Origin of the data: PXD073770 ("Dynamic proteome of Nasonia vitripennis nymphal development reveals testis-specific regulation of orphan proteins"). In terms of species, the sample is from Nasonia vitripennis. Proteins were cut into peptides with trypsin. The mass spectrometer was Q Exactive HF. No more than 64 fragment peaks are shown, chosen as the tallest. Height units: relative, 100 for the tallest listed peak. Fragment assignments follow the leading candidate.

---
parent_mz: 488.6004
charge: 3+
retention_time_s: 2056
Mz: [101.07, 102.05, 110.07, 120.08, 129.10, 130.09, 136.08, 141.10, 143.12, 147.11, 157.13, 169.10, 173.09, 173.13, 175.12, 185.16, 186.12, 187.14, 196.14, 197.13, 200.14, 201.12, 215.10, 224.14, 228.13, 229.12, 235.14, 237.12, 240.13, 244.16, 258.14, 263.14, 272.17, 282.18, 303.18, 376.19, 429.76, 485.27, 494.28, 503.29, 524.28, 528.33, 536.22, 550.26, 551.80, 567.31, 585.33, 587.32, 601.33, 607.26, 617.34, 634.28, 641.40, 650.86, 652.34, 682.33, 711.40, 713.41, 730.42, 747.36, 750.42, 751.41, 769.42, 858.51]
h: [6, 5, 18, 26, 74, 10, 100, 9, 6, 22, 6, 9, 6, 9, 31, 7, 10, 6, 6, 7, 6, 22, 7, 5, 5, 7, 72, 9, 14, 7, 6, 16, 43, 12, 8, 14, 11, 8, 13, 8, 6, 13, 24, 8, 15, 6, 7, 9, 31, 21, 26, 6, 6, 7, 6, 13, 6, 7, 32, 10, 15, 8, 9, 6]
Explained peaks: 175.12: y1 +R, 303.18: y2 +Q, 503.29: y4 +TV, 617.34: y5 +N, 730.42: y6 +L, 858.51: y7 +K, 429.76: y7^2, 494.28: y8^2 +E, 551.80: y9^2 +D, 601.33: y10^2 +V, 650.86: y11^2 +V, 263.14: b2 +YV, 485.27: y4-H2O, 235.14: a2, 101.07: Q immonium, 102.05: E immonium, 136.08: Y immonium
Shortlist:
1. YVVDEKLNTVQR - secure
Calculated monoisotopic mass: 1462.7780 Da; Error: +0.9 ppm; Bonds covered: 10 of 11; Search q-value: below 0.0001